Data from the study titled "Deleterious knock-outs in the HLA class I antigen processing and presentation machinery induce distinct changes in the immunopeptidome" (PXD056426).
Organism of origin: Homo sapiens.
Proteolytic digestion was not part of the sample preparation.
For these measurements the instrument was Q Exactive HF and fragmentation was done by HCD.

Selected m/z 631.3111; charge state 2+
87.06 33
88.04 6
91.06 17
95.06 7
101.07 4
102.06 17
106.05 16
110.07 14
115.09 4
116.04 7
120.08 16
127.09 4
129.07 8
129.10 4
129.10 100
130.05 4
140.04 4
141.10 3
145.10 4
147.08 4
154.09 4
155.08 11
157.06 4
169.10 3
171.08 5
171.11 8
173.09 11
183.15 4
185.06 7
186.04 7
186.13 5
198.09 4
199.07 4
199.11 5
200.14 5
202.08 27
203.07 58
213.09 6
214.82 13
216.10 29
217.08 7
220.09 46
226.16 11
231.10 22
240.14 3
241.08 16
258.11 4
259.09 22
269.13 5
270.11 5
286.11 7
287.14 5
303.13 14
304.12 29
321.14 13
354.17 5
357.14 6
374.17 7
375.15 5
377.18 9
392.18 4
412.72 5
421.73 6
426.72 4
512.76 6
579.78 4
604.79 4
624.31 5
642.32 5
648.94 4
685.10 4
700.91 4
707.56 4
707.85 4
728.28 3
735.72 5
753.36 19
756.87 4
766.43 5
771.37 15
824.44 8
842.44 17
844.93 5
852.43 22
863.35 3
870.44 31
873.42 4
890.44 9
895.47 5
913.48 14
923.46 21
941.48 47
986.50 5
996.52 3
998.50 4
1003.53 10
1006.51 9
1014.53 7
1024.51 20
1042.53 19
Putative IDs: {"EELNREVATNS": "99%"}
Molecular formula: C50H84N16O22
Monoisotopic mass: 1260.5946 Da
Precursor mass error: +10.3 ppm
Cleavages seen: 8 of 10
Residues whose order the peaks leave open: N4-R5
Annotation:
| m/z | ion |
|---|---|
| 87.06 | immonium N |
| 88.04 | y1-H2O |
| 102.06 | a1 |
| 106.05 | y1 |
| 145.10 | internal-AT-CO |
| 155.08 | internal-AT-H2O |
| 171.11 | internal-VA |
| 173.09 | internal-AT |
| 198.09 | internal-TN-H2O |
| 202.08 | y2-H2O |
| 203.07 | y2-NH3 |
| 216.10 | internal-TN |
| 220.09 | y2 |
| 231.10 | a2 |
| 241.08 | b2-H2O |
| 259.09 | b2 |
| 269.13 | internal-ATN-H2O |
| 287.14 | internal-ATN |
| 303.13 | y3-H2O |
| 304.12 | y3-NH3 |
| 321.14 | y3 |
| 354.17 | b3-H2O |
| 374.17 | y4-H2O |
| 375.15 | y4-NH3 |
| 377.18 | b6-H2O(2+) |
| 392.18 | y4 |
| 426.72 | b7-H2O(2+) |
| 512.76 | b9-H2O(2+) |
| 624.31 | b5-H2O |
| 642.32 | b5 |
| 753.36 | b6-H2O |
| 771.37 | b6 |
| 842.44 | a7 |
| 852.43 | b7-H2O |
| 870.44 | b7 |
| 873.42 | y8-NH3 |
| 890.44 | y8 |
| 913.48 | a8 |
| 923.46 | b8-H2O |
| 941.48 | b8 |
| 986.50 | y9-NH3 |
| 1003.53 | y9 |
| 1014.53 | a9 |
| 1024.51 | b9-H2O |
| 1042.53 | b9 |